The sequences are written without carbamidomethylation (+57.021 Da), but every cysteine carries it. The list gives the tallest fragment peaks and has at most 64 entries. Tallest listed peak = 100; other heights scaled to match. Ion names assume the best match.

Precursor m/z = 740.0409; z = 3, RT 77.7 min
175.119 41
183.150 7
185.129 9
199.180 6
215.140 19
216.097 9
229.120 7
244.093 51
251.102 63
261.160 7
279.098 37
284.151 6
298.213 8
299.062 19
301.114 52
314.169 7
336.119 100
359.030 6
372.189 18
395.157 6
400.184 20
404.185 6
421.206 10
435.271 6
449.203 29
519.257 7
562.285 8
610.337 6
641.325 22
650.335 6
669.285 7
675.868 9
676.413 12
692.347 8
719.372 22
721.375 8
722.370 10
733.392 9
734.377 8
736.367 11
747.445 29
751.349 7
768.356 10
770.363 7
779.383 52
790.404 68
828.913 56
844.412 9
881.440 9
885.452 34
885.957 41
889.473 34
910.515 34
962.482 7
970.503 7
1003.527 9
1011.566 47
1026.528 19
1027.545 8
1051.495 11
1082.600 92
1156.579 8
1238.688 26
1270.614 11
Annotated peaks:
y(1): 175.12
y(4): 519.26
y(6): 719.37
y(7): 790.40
y(8): 889.47
y(9): 1026.53
y(11): 1270.61
y(12)++: 692.35
y(14)++: 779.38
y(15)++: 828.91
y(16)++: 885.45
y(18)++: 970.50
b(2): 279.10
b(3): 336.12
b(4): 449.20
b(5): 562.29
y(14)-H2O++: 770.36
a(2): 251.10
a(4): 421.21
QD-CO internal: 216.10
LD internal: 229.12
QD internal: 244.09
y(16)++ isotope: 885.96
Candidate: DYGLLVSSLDEHVATVTQDR (prob. 0.99)
PTMs: none; Mass error: +4.3 ppm; Intensity explained: 54%; From protein: Transmembrane protein 132E (TMEM132E, Q6IEE7); Location: 748-767; Organism: Homo sapiens; Neutral mass: 2217.101 Da; Order not shown by the fragments: D1-Y2, D10-E11, T15-V16, T17-D19

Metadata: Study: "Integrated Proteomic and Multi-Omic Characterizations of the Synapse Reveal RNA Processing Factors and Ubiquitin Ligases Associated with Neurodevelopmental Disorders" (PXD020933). Species in the dataset: Homo sapiens and Mus musculus. The proteins were cleaved with trypsin. Fragmentation was carried out by HCD, with Q Exactive as the instrument.